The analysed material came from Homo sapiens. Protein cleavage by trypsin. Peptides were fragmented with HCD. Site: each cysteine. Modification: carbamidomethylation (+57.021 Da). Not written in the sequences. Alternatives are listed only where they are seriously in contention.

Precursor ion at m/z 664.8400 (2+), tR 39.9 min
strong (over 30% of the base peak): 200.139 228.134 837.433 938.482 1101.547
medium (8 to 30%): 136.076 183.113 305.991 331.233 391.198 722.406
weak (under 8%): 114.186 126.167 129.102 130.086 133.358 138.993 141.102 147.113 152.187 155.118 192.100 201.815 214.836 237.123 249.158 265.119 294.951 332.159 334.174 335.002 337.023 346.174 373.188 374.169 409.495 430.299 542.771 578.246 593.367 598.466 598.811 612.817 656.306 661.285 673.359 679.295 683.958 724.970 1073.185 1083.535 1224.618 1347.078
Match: NLYTN(deam)EYVAIK 99%
Modifications: deamidation on N5
Share of listed intensity explained: 80%
Bonds covered: 8 of 10
Precursor neutral mass: 1327.665 Da
Residues the ladder does not order: N1-L2, A9-I10
Fragment assignments:
ion	m/z
y1	147.113
y3	331.233
y4	430.299
y5	593.367
y6	722.406
y7	837.433
y8	938.482
y9	1101.547
b2	228.134
b3	391.198
y1-H2O	129.102
y1-NH3	130.086
y9-H2O	1083.535
y10-H2O 2+	598.811
b3-H2O	373.188
b3-NH3	374.169
a2	200.139
YT-CO internal	237.123
YT internal	265.119
YVA internal	334.174
Y immonium	136.076